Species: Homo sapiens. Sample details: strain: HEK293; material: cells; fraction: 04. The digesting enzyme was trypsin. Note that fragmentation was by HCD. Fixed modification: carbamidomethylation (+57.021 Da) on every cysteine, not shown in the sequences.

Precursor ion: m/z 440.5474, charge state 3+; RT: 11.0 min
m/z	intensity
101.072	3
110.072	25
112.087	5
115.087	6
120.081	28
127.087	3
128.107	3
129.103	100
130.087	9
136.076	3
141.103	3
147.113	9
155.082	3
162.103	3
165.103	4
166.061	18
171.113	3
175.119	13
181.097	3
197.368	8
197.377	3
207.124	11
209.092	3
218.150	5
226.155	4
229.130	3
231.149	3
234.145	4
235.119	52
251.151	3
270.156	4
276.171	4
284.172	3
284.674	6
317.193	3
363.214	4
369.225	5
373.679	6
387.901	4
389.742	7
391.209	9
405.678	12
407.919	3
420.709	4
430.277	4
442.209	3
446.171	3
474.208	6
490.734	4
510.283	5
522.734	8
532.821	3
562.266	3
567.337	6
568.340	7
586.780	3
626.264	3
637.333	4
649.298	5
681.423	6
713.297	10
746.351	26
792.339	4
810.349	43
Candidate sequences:
* FKPHPSNM(+15.99)MSK | 0.55
* FKPHPSNMM(+15.99)SK | 0.45
Source protein: Neuroguidin (NGDN, Q8NEJ9); Position in protein: 130-140
Marked peaks (first sequence): 147.11 y1 | 234.15 y2 | 626.26 y5 | 713.30 y6 | 810.35 y7 | 405.68 y7++ | 474.21 y8++ | 522.73 y9++ | 586.78 y10++ | 276.17 b2 | 510.28 b4 | 129.10 y1-H2O | 130.09 y1-NH3 | 562.27 y5-CH4SO | 649.30 y6-CH4SO | 746.35 y7-CH4SO | 792.34 y7-H2O | 373.68 y7-CH4SO++ | 442.21 y8-CH4SO++ | 490.73 y9-CH4SO++ | 363.21 internal KPH | 446.17 internal PSNM(+15.99) | 110.07 imm. H | 120.08 imm. F